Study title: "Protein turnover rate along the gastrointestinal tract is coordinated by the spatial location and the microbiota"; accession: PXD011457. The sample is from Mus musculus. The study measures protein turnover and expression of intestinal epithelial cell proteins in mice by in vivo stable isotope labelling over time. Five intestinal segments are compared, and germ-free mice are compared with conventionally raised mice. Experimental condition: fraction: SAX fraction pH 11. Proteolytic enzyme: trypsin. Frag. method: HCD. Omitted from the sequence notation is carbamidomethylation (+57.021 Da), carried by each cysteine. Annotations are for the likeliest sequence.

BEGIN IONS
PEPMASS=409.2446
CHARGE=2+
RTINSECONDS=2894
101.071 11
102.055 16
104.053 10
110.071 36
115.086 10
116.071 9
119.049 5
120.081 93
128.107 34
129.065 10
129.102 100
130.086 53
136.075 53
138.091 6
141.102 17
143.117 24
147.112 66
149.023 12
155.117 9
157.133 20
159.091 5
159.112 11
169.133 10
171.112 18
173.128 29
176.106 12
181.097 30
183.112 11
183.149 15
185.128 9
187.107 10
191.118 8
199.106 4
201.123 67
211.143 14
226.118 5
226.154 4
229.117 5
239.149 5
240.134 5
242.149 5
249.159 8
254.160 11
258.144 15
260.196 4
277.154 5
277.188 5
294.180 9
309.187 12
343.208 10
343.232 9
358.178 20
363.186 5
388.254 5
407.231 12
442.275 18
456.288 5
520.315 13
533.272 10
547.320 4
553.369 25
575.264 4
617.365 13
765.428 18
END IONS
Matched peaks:
* 147.11 = y1 +K
* 260.20 = y2 +I
* 407.23 = y3 +M(ox)
* 520.32 = y4 +L
* 617.37 = y5 +P
* 309.19 = y5 2+
* 201.12 = b2 +VT
* 129.10 = y1-H2O
* 130.09 = y1-NH3
* 343.23 = y3-CH4SO
* 553.37 = y5-CH4SO
* 277.19 = y5-CH4SO 2+
* 183.11 = b2-H2O
* 173.13 = a2
* 358.18 = int(PLM(ox))
* 104.05 = immonium M
Likeliest peptide: VTPLM(ox)IK (prob. 85%); VTPIM(ox)LK (prob. 10%)
Modifications: oxidation on M5
Elemental formula: C37H68N8O10S
Calculated monoisotopic mass: 816.4779 Da
Precursor error: -4.0 ppm
Explained intensity: 40%
Bond coverage: 5 of 6
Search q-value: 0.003
Measured neutral mass: 816.475 Da
Order not fixed by the main ion series: V1-T2